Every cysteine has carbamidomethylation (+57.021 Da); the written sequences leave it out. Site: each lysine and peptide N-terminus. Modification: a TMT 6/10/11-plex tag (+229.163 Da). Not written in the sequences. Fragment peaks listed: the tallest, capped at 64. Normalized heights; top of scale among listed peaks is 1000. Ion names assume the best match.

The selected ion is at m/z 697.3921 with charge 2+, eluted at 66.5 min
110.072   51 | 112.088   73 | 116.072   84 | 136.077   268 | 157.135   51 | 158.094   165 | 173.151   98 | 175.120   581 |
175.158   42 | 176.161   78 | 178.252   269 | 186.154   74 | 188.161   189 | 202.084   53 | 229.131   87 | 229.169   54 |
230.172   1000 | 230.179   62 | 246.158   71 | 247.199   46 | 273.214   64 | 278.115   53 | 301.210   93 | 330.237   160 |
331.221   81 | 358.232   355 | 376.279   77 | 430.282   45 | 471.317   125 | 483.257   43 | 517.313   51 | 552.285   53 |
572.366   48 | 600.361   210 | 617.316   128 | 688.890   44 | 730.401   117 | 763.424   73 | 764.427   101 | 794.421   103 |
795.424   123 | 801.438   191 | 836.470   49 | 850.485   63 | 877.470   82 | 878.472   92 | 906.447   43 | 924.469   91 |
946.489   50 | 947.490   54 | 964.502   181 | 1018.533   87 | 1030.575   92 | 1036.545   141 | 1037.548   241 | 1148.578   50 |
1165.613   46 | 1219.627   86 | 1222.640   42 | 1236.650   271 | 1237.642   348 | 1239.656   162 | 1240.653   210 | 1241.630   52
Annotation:
175.120  y(1) +R
246.158  y(2) +A
430.282  y(4) +AI
517.313  y(5) +S
794.421  y(7) +YN
1036.545  y(9) +IE
358.232  b(1) +Q
471.317  b(2) +I
600.361  b(3) +E
763.424  b(4) +Y
877.470  b(5) +N
964.502  b(6) +S
158.094  y(1)-NH3
229.131  y(2)-NH3
906.447  y(8)-NH3
1018.533  y(9)-H2O
946.489  b(6)-H2O
330.237  a(1)
572.366  a(3)
112.088  imm. R-NH3
136.077  imm. Y
230.172  tag ion
878.472  b(5) isotope
947.490  b(6)-H2O isotope
Proposed peptide: QIEYNSAIAR, confident, 99%
Mods: only the fixed ones; Calculated mass: 1392.7564 Da; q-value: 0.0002; Protein's organism: Desulfitobacterium hafniense; Neutral mass: 1392.770 Da; Residues whose order the peaks leave open: A7-I8

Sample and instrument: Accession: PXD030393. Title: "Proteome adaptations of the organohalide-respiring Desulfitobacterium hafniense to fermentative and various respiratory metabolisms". The sample was taken from Desulfitobacterium hafniense DCB-2. Recorded for this sample: strain: DCB-2; material: cells; extract: OFF-Gel peptide fraction; fraction: 07. Proteins were digested with trypsin. Instrument: Orbitrap Fusion Lumos; fragmentation: HCD.